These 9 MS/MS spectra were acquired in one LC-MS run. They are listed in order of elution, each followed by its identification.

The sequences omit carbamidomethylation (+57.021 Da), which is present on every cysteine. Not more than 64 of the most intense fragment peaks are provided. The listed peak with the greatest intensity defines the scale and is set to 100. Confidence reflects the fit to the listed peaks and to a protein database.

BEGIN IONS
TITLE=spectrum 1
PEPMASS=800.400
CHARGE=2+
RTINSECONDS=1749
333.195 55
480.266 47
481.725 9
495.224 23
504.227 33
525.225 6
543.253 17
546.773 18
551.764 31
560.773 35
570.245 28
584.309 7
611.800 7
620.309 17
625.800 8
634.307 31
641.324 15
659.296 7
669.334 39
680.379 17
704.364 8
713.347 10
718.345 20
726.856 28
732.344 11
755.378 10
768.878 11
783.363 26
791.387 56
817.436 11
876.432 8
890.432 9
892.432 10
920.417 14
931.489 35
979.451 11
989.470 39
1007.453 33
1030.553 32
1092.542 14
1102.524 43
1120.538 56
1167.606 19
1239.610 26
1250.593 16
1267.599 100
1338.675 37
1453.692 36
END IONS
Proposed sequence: FNGGGHVNHSIFWK
Confidence: confident, 99%
Peak labels:
- y2, 333.195
- y3, 480.266
- b10-H2O^2+, 495.224
- b10^2+, 504.227
- b11-H2O^2+, 551.764
- b11^2+, 560.773
- b6, 570.245
- y9^2+, 584.309
- b12-NH3^2+, 625.800
- b12^2+, 634.307
- y11^2+, 641.324
- y5, 680.379
- b13-H2O^2+, 718.345
- y13^2+, 726.856
- b8, 783.363
- p-H2O^2+, 791.387
- y6, 817.436
- b9, 920.417
- y7, 931.489
- a10, 979.451
- b10, 1007.453
- y8, 1030.553
- a11, 1092.542
- b11-H2O, 1102.524
- b11, 1120.538
- y9, 1167.606
- a12, 1239.610
- b12-NH3, 1250.593
- b12, 1267.599
- y12, 1338.675
- b13, 1453.692

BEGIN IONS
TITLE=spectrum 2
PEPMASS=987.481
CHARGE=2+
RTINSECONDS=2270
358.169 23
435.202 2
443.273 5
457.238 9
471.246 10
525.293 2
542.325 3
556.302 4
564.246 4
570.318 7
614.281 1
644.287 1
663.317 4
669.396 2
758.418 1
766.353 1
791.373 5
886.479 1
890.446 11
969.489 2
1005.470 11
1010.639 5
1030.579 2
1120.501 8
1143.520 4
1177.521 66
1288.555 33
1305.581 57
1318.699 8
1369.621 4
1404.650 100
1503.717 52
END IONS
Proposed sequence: LDEIVVQGDDVQVEEMR
Confidence: confident, 99%
Peak labels:
- y3, 435.202
- b4, 471.246
- y4, 564.246
- b5, 570.318
- y11-H2O^2+, 644.287
- y5, 663.317
- y6, 791.373
- y7, 890.446
- b9, 969.489
- y8, 1005.470
- y9, 1120.501
- y10, 1177.521
- y11-NH3, 1288.555
- y11, 1305.581
- y12, 1404.650
- y13, 1503.717

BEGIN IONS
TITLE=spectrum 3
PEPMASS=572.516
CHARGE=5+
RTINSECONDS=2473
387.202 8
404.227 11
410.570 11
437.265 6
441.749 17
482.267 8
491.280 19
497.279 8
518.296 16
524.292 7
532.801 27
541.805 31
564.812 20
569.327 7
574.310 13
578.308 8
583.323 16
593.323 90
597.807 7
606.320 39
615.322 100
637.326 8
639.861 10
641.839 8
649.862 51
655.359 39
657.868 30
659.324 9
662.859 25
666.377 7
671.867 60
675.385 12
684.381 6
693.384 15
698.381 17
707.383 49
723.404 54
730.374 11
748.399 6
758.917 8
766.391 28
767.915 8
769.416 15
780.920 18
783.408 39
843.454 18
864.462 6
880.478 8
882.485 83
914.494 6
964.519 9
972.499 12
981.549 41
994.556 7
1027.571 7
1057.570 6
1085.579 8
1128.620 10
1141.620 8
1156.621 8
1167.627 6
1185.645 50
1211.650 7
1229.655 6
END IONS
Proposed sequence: EKELANGRLAM[Oxidation]LAFLGFVVQHNVTGK
Confidence: probable, 90%
Peak labels:
- y8^2+, 441.749
- b4-H2O, 482.267
- y9^2+, 491.280
- b9-H2O^2+, 497.279
- y5, 518.296
- b10-H2O^2+, 532.801
- b10^2+, 541.805
- y10^2+, 564.812
- y11^2+, 593.323
- b11-H2O^2+, 606.320
- b11^2+, 615.322
- y12^2+, 649.862
- y6, 655.359
- b12-H2O^2+, 662.859
- b12^2+, 671.867
- b13-H2O^2+, 698.381
- b13^2+, 707.383
- y13^2+, 723.404
- y14^2+, 758.917
- y7-NH3, 766.391
- b14^2+, 780.920
- y7, 783.408
- y8-H2O, 864.462
- b8-H2O, 880.478
- y8, 882.485
- y9-NH3, 964.519
- y9, 981.549
- b9-NH3, 994.556
- y10, 1128.620
- y11-H2O, 1167.627
- y11, 1185.645
- b11, 1229.655

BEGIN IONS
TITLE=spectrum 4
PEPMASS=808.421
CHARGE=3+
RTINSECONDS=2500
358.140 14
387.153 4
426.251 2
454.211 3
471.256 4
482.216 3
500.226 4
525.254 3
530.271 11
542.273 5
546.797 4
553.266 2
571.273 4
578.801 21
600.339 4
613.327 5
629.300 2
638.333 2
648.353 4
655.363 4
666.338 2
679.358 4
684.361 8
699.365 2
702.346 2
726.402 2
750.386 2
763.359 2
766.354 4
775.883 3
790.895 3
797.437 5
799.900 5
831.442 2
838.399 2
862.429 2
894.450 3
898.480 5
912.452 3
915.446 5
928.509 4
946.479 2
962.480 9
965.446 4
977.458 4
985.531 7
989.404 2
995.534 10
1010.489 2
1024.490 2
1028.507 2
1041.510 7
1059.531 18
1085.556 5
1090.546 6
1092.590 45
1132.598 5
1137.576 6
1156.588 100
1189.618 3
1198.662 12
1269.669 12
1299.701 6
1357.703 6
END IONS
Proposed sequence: NGWLAIQEELLPPPVHM[Oxidation]YTAK
Confidence: confident, 99%
Peak labels:
- int(QEE), 387.153
- b4-NH3, 454.211
- b5-NH3, 525.254
- y9^2+, 530.271
- b5, 542.273
- y10-CH4SO^2+, 546.797
- y10^2+, 578.801
- y5, 629.300
- b6-NH3, 638.333
- b6, 655.363
- y6, 766.354
- b8-H2O, 894.450
- y8-CH4SO, 898.480
- b8, 912.452
- y8, 962.480
- y9-CH4SO, 995.534
- b9-NH3, 1024.490
- b9, 1041.510
- y9, 1059.531
- y10-CH4SO, 1092.590
- b10-NH3, 1137.576
- y10, 1156.588
- y11, 1269.669

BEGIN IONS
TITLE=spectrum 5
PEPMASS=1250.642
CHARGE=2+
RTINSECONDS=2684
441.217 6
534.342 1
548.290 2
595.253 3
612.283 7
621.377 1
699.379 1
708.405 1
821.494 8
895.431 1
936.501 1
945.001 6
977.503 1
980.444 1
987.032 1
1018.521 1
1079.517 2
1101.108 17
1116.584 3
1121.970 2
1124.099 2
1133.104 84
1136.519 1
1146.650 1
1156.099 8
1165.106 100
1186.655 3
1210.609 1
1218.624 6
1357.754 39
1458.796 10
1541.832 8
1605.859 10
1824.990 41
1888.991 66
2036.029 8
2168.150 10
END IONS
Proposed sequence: GNPPVM[Oxidation]PSVM[Oxidation]TPGGPLDLSSVLFR
Confidence: confident, 99%
Peak labels:
- int(PPVM[Oxidation]), 441.217
- y4, 534.342
- b6-NH3, 595.253
- b6, 612.283
- y5, 621.377
- y6, 708.405
- y7, 821.494
- b9, 895.431
- y18^2+, 945.001
- y19^2+, 1018.521
- b11-CH4SO, 1079.517
- y21^2+, 1116.584
- y22-CH4SO^2+, 1133.104
- y10, 1146.650
- y22-H2O^2+, 1156.099
- y22^2+, 1165.106
- y11-NH3, 1186.655
- y13, 1357.754
- y14, 1458.796
- y15-CH4SO, 1541.832
- y15, 1605.859
- y18-CH4SO, 1824.990
- y18, 1888.991
- y19, 2036.029
- y21-CH4SO, 2168.150

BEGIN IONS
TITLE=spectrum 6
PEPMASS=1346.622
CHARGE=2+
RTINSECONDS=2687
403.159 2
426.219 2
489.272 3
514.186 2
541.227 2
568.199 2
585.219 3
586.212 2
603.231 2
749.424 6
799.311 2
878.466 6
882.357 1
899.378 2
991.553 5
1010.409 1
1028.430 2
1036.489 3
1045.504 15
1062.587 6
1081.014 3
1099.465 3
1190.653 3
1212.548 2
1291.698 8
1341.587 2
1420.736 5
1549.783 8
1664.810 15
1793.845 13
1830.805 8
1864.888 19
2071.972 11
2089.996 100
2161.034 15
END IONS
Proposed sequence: NSNSEAPQAEDEETQALEFLNDIK
Confidence: confident, 99%
Peak labels:
- b4, 403.159
- y4, 489.272
- b5-H2O, 514.186
- int(PQAED), 541.227
- b6-H2O, 585.219
- b6-NH3, 586.212
- b6, 603.231
- y6, 749.424
- y7, 878.466
- b9-NH3, 882.357
- b9, 899.378
- y8, 991.553
- b10-H2O, 1010.409
- b10, 1028.430
- y18-H2O^2+, 1036.489
- y18^2+, 1045.504
- y9, 1062.587
- y19^2+, 1081.014
- y10, 1190.653
- y11, 1291.698
- y12, 1420.736
- y13, 1549.783
- y14, 1664.810
- y15, 1793.845
- y16, 1864.888
- y18-H2O, 2071.972
- y18, 2089.996
- y19, 2161.034

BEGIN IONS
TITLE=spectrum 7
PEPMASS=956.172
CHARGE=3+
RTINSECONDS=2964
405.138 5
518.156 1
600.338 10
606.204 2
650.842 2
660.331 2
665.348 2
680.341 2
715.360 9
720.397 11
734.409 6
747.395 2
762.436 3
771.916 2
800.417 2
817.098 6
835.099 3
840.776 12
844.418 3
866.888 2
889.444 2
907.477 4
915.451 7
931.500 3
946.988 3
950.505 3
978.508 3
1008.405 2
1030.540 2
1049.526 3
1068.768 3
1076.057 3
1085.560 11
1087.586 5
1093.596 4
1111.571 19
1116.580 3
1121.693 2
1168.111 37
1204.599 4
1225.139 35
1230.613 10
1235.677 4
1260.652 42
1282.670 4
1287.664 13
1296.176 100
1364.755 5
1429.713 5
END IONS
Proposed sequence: LASATTDLEKAEAQIGVEVHSAINAALSG
Confidence: probable, 90%
Peak labels:
- b7, 660.331
- b14^2+, 715.360
- b15^2+, 771.916
- b16^2+, 800.417
- p-NH3^3+, 950.505
- b10, 1030.540
- b21^2+, 1076.057
- b22^2+, 1111.571
- b23^2+, 1168.111
- b24^2+, 1225.139
- b12, 1230.613
- b25^2+, 1260.652
- b26-NH3^2+, 1287.664
- b26^2+, 1296.176
- b14, 1429.713

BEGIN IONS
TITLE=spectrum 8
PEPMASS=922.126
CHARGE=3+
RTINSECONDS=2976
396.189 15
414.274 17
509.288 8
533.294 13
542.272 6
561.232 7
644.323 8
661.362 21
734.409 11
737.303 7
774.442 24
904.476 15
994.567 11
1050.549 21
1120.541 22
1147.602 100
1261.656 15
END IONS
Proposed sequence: LGFAFFGIFSGTEENPEFIQSVEAK
Confidence: probable, 90%
Peak labels:
- y5, 533.294
- y6-NH3, 644.323
- y6, 661.362
- y7, 774.442
- y8-NH3, 904.476
- y9, 1050.549
- y10, 1147.602
- y11, 1261.656

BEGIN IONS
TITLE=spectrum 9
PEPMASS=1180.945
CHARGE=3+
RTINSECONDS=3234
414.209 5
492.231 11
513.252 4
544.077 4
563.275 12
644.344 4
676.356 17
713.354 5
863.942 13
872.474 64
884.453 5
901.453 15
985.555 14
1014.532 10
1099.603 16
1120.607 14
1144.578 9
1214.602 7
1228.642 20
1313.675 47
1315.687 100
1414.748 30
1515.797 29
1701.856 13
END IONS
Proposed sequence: EGAITGGPAFIEAVGENILDATVSENLPVLATDEK
Confidence: probable, 90%
Peak labels:
- y4, 492.231
- y5, 563.275
- y6, 676.356
- y8, 872.474
- b10, 901.453
- y9, 985.555
- b11, 1014.532
- y10, 1099.603
- b13, 1214.602
- y11, 1228.642
- b14, 1313.675
- y12, 1315.687
- y13, 1414.748
- y14, 1515.797
- y16, 1701.856

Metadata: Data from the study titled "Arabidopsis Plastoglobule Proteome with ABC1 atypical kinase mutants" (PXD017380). Species: Arabidopsis thaliana. Sample details: strain: Col-0; time: 2.5 weeks growth; medium: soil, 16 hour photoperiod. Protein digestion was performed with trypsin. Instrument of acquisition: Q Exactive.